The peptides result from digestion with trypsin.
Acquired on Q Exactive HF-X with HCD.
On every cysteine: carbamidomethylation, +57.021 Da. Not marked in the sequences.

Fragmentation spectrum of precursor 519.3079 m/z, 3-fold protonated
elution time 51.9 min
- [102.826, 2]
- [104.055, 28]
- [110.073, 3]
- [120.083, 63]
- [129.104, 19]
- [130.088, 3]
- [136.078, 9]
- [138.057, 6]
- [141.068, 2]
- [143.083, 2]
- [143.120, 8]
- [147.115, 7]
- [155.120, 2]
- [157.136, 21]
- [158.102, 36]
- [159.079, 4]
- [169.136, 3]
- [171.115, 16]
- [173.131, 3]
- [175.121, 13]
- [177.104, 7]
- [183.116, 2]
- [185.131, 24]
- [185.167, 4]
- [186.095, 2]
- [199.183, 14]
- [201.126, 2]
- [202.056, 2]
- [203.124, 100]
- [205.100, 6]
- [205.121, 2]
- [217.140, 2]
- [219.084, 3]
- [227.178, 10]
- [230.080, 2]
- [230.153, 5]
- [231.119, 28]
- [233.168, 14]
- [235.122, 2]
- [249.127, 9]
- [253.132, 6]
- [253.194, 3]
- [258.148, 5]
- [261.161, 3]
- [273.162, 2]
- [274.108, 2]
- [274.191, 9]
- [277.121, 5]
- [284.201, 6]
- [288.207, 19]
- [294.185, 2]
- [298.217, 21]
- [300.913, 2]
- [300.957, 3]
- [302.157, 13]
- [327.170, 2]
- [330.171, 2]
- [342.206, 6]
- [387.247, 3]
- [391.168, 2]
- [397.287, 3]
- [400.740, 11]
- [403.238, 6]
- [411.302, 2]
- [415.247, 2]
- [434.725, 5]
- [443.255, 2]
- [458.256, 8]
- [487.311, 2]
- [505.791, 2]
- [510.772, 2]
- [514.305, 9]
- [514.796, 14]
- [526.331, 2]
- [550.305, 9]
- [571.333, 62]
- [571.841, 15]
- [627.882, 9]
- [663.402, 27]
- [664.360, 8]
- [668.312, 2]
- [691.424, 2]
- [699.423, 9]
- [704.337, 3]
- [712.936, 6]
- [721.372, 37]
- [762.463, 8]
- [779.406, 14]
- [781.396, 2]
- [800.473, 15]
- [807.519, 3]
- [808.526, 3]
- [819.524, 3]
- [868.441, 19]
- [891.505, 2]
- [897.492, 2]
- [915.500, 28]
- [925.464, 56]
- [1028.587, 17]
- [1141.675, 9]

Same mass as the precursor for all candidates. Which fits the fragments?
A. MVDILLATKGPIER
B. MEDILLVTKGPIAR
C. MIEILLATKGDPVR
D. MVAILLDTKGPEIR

Answer: D (MVAILLDTKGPEIR). b and y ions that find a matching peak: 8 for A, 3 for B, 3 for C and 16 for D.

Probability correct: 0.99
Explained peaks:
104.06: imm. M
143.12: internal VA-28
157.14: internal AI-28
171.12: internal VA
175.12: y1
185.13: internal AI
199.18: internal IL-28
203.12: a2
227.18: internal IL
230.15: internal TK
231.12: b2
284.20: internal VAI
288.21: y2
298.22: internal AIL
302.16: b3
330.17: internal LDT
342.21: internal LLD
387.25: a4
397.29: internal VAIL
400.74: y7^2
411.30: internal AILL
415.25: b4
443.26: internal LLDT
458.26: y8^2
505.79: y9-18^2
514.31: y4
514.80: y9^2
571.33: y5
627.88: y11^2
663.40: y12^2
699.42: y6
712.94: y13^2
800.47: y7
897.49: y8-18
915.50: y8
1028.59: y9
1141.68: y10